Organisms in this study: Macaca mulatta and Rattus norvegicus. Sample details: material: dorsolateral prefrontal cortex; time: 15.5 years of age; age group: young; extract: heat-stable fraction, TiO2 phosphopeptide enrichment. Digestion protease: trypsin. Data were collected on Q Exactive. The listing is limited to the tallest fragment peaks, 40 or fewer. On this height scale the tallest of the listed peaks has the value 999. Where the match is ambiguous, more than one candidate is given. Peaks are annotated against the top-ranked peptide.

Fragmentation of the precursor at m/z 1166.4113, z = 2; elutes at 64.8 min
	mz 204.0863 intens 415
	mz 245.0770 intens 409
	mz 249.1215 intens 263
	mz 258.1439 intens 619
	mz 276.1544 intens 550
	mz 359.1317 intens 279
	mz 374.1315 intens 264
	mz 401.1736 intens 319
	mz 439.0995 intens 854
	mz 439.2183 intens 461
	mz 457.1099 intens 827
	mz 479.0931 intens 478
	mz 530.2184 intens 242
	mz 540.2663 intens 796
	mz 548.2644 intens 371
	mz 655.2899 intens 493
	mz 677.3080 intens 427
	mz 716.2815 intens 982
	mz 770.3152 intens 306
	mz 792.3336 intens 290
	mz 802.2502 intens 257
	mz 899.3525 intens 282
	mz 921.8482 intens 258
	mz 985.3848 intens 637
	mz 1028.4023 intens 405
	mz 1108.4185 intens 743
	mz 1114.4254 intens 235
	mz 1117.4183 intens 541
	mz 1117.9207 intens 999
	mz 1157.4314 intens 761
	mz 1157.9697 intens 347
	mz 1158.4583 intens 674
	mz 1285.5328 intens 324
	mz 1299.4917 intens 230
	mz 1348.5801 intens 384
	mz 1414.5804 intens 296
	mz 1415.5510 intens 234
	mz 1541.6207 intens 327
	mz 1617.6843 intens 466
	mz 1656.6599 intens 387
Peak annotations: 249.1215 = a2, 258.1439 = y2-H2O, 276.1544 = y2, 374.1315 = b3-H2O, 439.2183 = y3, 540.2663 = y4, 655.2899 = y5, 770.3152 = y6, 899.3525 = y7, 921.8482 = y15-H3PO4(2+), 1028.4023 = y8, 1117.4183 = prec-H3PO4(2+), 1117.9207 = prec-H3PO4(2+) iso1, 1157.4314 = y9, 1285.5328 = y10, 1414.5804 = y11
Suggested sequence: EFDEDS(ph)DEKEEEDDTYEK
Certainty: very high, 99%
Modifications: phosphorylation on S6; Calculated mass: 2330.8111 Da; Error: -1.3 ppm; Intensity explained: 41%; Backbone bonds with an ion: 10 of 17; From protein: 17S U2 SnRNP complex component HTATSF1 (EGK_20983, A0A8J8XPK0); Position in protein: 619-636; Neutral mass: 2330.808 Da; Order not fixed by the main ion series: E1-D7, E17-K18
Probable co-eluting peptide: REDEGEPGDEGQLEDEGSQEK [z=2] - 401.1736 = b3, 530.2184 = b4, 548.2644 = y5, 677.3080 = y6, 716.2815 = b6, 792.3336 = y7, 985.3848 = b9, 1114.4254 = b10, 1348.5801 = y12, 1541.6207 = b14, 1617.6843 = y15, 1656.6599 = b15